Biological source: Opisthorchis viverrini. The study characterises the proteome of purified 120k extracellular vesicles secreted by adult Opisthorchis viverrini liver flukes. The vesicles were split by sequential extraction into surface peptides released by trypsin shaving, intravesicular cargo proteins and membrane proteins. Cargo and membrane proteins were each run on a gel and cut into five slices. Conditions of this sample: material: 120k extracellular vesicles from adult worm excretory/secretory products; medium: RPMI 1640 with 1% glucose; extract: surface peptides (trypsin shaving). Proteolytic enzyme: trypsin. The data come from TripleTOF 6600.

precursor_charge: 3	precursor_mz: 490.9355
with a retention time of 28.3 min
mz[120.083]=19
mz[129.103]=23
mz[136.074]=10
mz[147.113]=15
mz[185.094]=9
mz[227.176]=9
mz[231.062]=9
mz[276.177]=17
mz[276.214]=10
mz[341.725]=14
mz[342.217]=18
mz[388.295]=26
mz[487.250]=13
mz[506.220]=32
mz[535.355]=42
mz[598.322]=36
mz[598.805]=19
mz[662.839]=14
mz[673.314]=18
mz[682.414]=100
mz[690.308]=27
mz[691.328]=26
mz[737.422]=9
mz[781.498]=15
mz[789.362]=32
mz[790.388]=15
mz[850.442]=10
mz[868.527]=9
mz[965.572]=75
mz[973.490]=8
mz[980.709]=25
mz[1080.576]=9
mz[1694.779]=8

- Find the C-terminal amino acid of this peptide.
  K = lysine.

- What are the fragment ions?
  147.11 [y(1)] | 388.30 [y(3)] | 535.36 [y(4)] | 781.50 [y(6)] | 868.53 [y(7)] | 965.57 [y(8)] | 598.32 [y(10)²⁺] | 506.22 [b(4)] | 690.31 [b(6)] | 598.81 [b(10)²⁺] | 662.84 [b(11)²⁺] | 129.10 [y(1)-H2O] | 185.09 [int. PS] | 231.06 [int. DD] | 120.08 [F immonium]

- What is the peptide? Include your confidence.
  1. FKDDPSVFFLKK (prob. 99%)

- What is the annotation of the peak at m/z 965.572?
  The ion at m/z 965.572 is y(8), corresponding to the last 8 residues (PSVFFLKK), charge 1+.

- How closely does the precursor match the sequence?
  The deviation from the calculated m/z of 490.9379 is -4.9 ppm.